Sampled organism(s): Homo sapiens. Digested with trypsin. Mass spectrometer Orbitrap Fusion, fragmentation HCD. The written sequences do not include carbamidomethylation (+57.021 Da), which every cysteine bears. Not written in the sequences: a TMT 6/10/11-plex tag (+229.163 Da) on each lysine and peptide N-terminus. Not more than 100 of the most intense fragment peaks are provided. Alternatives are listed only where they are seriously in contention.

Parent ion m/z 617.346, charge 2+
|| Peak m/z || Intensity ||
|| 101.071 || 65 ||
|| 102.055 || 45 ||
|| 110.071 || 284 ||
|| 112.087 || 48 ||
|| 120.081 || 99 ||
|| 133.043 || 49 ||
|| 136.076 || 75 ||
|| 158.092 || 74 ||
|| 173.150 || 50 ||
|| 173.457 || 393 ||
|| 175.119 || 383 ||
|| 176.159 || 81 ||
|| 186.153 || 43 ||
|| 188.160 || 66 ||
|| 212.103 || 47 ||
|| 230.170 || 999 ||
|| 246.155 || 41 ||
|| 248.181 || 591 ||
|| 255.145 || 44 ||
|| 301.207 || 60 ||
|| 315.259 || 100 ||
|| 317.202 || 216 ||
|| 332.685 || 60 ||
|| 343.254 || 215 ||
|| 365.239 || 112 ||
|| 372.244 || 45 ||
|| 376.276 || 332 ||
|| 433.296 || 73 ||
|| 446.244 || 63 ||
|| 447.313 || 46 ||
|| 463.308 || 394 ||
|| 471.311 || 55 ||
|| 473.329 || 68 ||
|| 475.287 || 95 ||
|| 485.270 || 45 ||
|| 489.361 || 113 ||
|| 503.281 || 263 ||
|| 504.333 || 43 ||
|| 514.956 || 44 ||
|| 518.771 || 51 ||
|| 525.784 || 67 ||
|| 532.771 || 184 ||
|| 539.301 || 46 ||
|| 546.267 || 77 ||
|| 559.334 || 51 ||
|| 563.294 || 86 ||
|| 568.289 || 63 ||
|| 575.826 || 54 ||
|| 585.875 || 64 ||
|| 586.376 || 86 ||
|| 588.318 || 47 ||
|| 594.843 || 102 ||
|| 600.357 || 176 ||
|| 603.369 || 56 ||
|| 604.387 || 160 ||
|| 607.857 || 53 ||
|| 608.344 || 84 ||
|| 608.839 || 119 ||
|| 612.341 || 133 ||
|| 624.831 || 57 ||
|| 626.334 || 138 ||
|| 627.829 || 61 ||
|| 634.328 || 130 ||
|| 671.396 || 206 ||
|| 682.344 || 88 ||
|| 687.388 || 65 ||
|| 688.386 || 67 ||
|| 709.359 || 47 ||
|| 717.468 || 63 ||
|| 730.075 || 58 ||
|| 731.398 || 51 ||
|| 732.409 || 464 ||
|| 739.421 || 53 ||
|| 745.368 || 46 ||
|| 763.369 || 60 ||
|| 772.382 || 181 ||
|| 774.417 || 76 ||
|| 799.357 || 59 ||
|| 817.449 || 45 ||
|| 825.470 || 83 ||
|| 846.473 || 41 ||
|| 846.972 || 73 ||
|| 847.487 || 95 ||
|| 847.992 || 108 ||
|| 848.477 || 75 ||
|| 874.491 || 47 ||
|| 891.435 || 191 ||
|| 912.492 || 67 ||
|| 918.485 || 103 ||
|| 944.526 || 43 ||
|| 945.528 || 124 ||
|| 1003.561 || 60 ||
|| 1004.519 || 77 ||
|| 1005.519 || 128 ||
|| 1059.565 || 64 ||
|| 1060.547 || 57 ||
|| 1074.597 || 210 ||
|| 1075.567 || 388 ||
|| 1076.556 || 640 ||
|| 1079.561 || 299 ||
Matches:
1) LQEAPGSFR | 90%
PTMs: only the fixed ones
Calculated mass: 1232.6716 Da
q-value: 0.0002
Protein: von Willebrand factor A domain-containing protein 5B2 (VWA5B2, Q8N398)
Protein's organism: Homo sapiens
Precursor neutral mass: 1232.677 Da
Marked peaks: y1 = 175.12, y5 = 563.29, y6 = 634.33, y7 = 763.37, y8 = 891.44, b1 = 343.25, b2 = 471.31, b3 = 600.36, b4 = 671.40, b6 = 825.47, b7 = 912.49, b8 = 1059.57, y1-NH3 = 158.09, y5-NH3 = 546.27, y7-H2O = 745.37, a1 = 315.26, p-H2O²⁺ = 608.34, p-NH3²⁺ = 608.84, Q immonium = 101.07, E immonium = 102.06, R-NH3 immonium = 112.09, F immonium = 120.08, tag ion = 230.17